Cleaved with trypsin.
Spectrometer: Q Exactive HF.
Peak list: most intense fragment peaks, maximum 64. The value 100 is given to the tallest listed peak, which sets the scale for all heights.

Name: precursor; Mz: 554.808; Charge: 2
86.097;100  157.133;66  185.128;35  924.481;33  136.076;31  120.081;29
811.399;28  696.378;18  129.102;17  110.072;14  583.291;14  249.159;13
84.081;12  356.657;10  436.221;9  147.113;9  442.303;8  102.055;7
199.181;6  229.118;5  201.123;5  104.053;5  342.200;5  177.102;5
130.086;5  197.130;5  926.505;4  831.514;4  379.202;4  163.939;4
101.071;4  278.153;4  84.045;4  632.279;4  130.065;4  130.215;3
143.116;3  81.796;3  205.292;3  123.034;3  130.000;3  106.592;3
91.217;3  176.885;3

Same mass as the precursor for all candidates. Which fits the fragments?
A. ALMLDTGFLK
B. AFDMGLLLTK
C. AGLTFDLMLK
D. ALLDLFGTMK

Answer: D (ALLDLFGTMK).

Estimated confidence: 99%
Assigned peaks:
- 84.081: Imm-K-17
- 86.097: Imm-L/I
- 104.053: Imm-M
- 120.081: Imm-F
- 129.102: y1-18
- 130.086: y1-17
- 147.113: y1
- 157.133: a2
- 185.128: b2
- 201.123: LD-28 internal
- 229.118: LD internal
- 278.153: y2
- 342.200: LLD internal
- 379.202: y3
- 436.221: y4
- 583.291: y5
- 696.378: y6
- 811.399: y7
- 924.481: y8